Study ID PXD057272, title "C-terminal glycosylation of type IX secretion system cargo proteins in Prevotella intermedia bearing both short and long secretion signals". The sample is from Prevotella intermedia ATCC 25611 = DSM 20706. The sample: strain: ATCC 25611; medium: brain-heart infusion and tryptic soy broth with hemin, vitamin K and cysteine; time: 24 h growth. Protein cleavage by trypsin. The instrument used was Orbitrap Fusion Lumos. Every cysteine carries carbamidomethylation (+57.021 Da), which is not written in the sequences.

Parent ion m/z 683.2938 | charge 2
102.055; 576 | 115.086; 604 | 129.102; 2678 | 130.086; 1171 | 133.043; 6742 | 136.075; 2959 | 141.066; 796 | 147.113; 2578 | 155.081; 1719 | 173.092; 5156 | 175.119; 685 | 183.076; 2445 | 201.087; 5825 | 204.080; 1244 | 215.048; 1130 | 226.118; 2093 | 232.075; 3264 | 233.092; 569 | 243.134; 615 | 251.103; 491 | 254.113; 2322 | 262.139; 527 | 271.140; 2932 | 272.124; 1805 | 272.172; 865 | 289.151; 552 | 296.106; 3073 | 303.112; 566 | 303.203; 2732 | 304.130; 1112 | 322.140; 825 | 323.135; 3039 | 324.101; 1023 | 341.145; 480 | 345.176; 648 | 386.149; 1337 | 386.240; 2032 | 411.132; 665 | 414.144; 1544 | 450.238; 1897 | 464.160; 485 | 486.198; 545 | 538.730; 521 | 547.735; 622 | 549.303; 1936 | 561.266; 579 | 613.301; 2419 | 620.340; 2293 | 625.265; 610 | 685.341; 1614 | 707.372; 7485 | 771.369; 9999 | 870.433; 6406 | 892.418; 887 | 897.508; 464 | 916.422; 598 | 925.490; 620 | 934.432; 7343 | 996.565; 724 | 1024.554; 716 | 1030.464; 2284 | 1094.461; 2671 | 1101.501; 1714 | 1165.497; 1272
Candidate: EAACYSAYM[Oxidation]GVK
Confidence: confident
Mods: oxidation on M9
Share of listed intensity explained: 80%
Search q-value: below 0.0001
Order not fixed by the main ion series: E1-A2, S6-A7, G10-V11
Fragment assignments:
102.055; 576 "a1" | 115.086; 604 "unknown" | 129.102; 2678 "y1-18" | 130.086; 1171 "y1-17" | 133.043; 6742 "imm C(cam)" | 136.075; 2959 "imm Y" | 141.066; 796 "unknown" | 147.113; 2578 "y1" | 155.081; 1719 "unknown" | 173.092; 5156 "a2" | 175.119; 685 "unknown" | 183.076; 2445 "b2-18" | 201.087; 5825 "b2" | 204.080; 1244 "int(AC-28)" | 215.048; 1130 "unknown" | 226.118; 2093 "unknown" | 232.075; 3264 "int(AC)" | 233.092; 569 "int(YS-18)" | 243.134; 615 "unknown" | 251.103; 491 "int(YS)" | 254.113; 2322 "b3-18" | 262.139; 527 "unknown" | 271.140; 2932 "unknown" | 272.124; 1805 "b3" | 272.172; 865 "unknown" | 289.151; 552 "unknown" | 296.106; 3073 "int(CY-28)" | 303.112; 566 "int(AAC)" | 303.203; 2732 "y3" | 304.130; 1112 "int(M[Oxidation]GV)" | 322.140; 825 "int(YSA)" | 323.135; 3039 "unknown" | 324.101; 1023 "int(CY)" | 341.145; 480 "unknown" | 345.176; 648 "unknown" | 386.149; 1337 "unknown" | 386.240; 2032 "y4-64" | 411.132; 665 "int(CYS)" | 414.144; 1544 "b4-18" | 450.238; 1897 "y4" | 464.160; 485 "unknown" | 486.198; 545 "unknown" | 538.730; 521 "y9-18^2" | 547.735; 622 "y9^2" | 549.303; 1936 "y5-64" | 561.266; 579 "unknown" | 613.301; 2419 "y5" | 620.340; 2293 "y6-64" | 625.265; 610 "unknown" | 685.341; 1614 "unknown" | 707.372; 7485 "y7-64" | 771.369; 9999 "y7" | 870.433; 6406 "y8-64" | 892.418; 887 "unknown" | 897.508; 464 "unknown" | 916.422; 598 "y8-18" | 925.490; 620 "unknown" | 934.432; 7343 "y8" | 996.565; 724 "unknown" | 1024.554; 716 "unknown" | 1030.464; 2284 "y9-64" | 1094.461; 2671 "y9" | 1101.501; 1714 "y10-64" | 1165.497; 1272 "y10"